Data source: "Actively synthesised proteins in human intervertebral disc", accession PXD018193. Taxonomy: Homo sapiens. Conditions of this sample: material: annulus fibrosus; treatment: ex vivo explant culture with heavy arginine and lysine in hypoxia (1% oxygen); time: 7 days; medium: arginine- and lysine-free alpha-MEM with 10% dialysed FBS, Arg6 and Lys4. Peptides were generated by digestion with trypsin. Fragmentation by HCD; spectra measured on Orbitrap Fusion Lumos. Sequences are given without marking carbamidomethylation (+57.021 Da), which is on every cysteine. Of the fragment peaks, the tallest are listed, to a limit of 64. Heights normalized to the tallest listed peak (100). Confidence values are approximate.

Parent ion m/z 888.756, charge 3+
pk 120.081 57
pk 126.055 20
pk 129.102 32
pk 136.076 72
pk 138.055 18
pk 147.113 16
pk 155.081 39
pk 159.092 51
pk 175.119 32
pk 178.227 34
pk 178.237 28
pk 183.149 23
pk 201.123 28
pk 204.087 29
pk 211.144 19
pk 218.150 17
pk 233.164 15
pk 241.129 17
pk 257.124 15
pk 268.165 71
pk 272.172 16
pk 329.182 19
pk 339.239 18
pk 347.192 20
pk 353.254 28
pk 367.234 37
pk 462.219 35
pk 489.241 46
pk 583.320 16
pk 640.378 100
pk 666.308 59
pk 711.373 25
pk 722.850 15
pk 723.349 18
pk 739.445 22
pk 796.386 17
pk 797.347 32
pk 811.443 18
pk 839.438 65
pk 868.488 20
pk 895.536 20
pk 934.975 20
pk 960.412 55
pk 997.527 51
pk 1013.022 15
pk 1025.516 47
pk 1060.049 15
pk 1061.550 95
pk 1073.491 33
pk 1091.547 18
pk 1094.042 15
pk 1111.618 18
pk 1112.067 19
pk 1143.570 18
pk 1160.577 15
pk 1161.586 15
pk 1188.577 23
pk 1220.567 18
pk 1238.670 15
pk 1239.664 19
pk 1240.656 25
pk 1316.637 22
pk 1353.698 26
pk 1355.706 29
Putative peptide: TRPEVQQWYQQFLYMGFDEAK [99%]
PTMs: none; Calculated monoisotopic mass: 2663.2479 Da; Bonds covered: 15 of 20; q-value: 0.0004
Ion assignments:
pk 120.081 57 F immonium
pk 126.055 20 unassigned
pk 129.102 32 y1-H2O
pk 136.076 72 Y immonium
pk 138.055 18 unassigned
pk 147.113 16 y1
pk 155.081 39 unassigned
pk 159.092 51 W immonium
pk 175.119 32 unassigned
pk 178.227 34 unassigned
pk 178.237 28 unassigned
pk 183.149 23 unassigned
pk 201.123 28 y2-NH3
pk 204.087 29 unassigned
pk 211.144 19 unassigned
pk 218.150 17 y2
pk 233.164 15 unassigned
pk 241.129 17 b2-NH3
pk 257.124 15 unassigned
pk 268.165 71 unassigned
pk 272.172 16 unassigned
pk 329.182 19 y3-H2O
pk 339.239 18 unassigned
pk 347.192 20 y3
pk 353.254 28 unassigned
pk 367.234 37 unassigned
pk 462.219 35 y4
pk 489.241 46 unassigned
pk 583.320 16 b5
pk 640.378 100 unassigned
pk 666.308 59 y6
pk 711.373 25 b6
pk 722.850 15 b11²⁺
pk 723.349 18 b11²⁺ M+1
pk 739.445 22 unassigned
pk 796.386 17 b12²⁺
pk 797.347 32 y7
pk 811.443 18 a7
pk 839.438 65 b7
pk 868.488 20 unassigned
pk 895.536 20 unassigned
pk 934.975 20 unassigned
pk 960.412 55 y8
pk 997.527 51 unassigned
pk 1013.022 15 unassigned
pk 1025.516 47 b8
pk 1060.049 15 unassigned
pk 1061.550 95 unassigned
pk 1073.491 33 y9
pk 1091.547 18 unassigned
pk 1094.042 15 unassigned
pk 1111.618 18 unassigned
pk 1112.067 19 unassigned
pk 1143.570 18 unassigned
pk 1160.577 15 a9
pk 1161.586 15 a9 M+1
pk 1188.577 23 b9
pk 1220.567 18 y10
pk 1238.670 15 unassigned
pk 1239.664 19 unassigned
pk 1240.656 25 unassigned
pk 1316.637 22 b10
pk 1353.698 26 unassigned
pk 1355.706 29 unassigned